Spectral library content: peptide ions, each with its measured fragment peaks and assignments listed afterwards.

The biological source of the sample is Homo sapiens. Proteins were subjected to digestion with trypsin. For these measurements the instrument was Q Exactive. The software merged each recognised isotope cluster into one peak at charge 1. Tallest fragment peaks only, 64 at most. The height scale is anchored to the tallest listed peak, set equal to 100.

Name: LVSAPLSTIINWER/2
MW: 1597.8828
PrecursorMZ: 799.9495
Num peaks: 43
159.091 1 imm(W)
175.118 3 y(1)
183.149 5 int(PL-CO)
185.164 18 a(2)
201.123 1 int(LS)
211.144 4 int(PL)
213.159 14 b(2)
221.092 2
229.154 1
282.180 12 b(3)-H2O
292.129 1
298.175 2 int(PLS)
300.191 8 b(3)
304.162 2 y(2)
311.124 4
325.224 2
328.186 1
343.234 1 a(4)
353.217 5 b(4)-H2O
369.212 1 int(SAPL)
371.228 2 b(4)
399.223 2 int(PLST)
459.226 2
490.243 2 y(3)
494.298 2
604.280 5 y(4)
605.834 3 y(10)-H2O^2+
650.364 2
717.367 11 y(5)
787.383 2
830.449 6 y(6)
916.434 1
931.495 10 y(7)
1018.527 22 y(8)
1131.612 8 y(9)
1158.574 1
1192.647 2
1210.646 3 y(10)-H2O
1228.665 100 y(10)
1230.649 3
1299.704 6 y(11)
1384.707 1
1386.734 32 y(12)
Chance of being right: 99%

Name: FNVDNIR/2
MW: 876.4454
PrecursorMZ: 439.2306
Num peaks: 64
143.117 5
147.112 8
155.081 4
158.092 9 y(1)-NH3
166.097 7
167.081 17
169.060 4
169.097 4
173.091 17
173.128 3
175.086 8
175.118 61 y(1)
183.148 9
195.076 24
201.086 3
201.122 7
217.097 28
228.065 4
234.123 7 a(2)
245.092 14 b(2)-NH3
259.073 16
260.196 7
262.118 31 b(2)
267.148 24
271.175 8 y(2)-NH3
288.201 36 y(2)
292.200 18
294.180 4
304.128 7
316.165 11
328.097 8
329.146 4 int(NVD)
339.204 4
346.107 15
361.180 17
380.191 7
401.286 54
402.244 46 y(3)
403.199 3
405.211 3
413.182 6
428.286 39
431.197 3
436.223 10
459.187 3 b(4)-NH3
466.238 29
474.266 4
514.375 14
517.272 64 y(4)
533.269 8
571.317 52
581.266 74
601.401 98
616.340 100 y(5)
626.330 4
632.374 20
666.378 10
713.355 44 y(6)-NH3
728.334 45
730.383 67 y(6)
734.381 30
741.376 3
794.482 58
858.483 76
Chance of being right: 99%

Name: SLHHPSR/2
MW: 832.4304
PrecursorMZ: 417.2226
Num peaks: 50
147.112 4
156.076 4
158.092 1 y(1)-NH3
166.060 1
173.128 22 a(2)
175.118 16 y(1)
201.122 1 b(2)
218.149 1
224.876 2
225.097 2
226.873 3
230.884 4
235.118 5 int(HP)
244.883 5
246.878 6
247.129 6 int(HH-CO)
248.633 18 y(4)^2+
251.149 5 int(LH)
258.097 12
275.124 18 int(HH)
304.850 4
308.175 2
320.170 22 b(3)-H2O
322.855 7
338.181 39 b(3)
340.863 11
341.192 4 y(3)-H2O
342.177 5 y(3)-NH3
352.653 2
359.202 95 y(3)
362.157 2
397.863 1
398.837 2
408.711 1 precursor-NH3^2+
441.220 5
447.244 8 a(4)
461.220 1
470.084 1
475.239 5 b(4)
478.250 2 y(4)-H2O
479.238 2 y(4)-NH3
496.261 92 y(4)
518.294 2
567.226 1
578.278 1
633.319 100 y(5)
746.406 9 y(6)
780.387 3
833.434 60 precursor
864.060 2
Chance of being right: 98%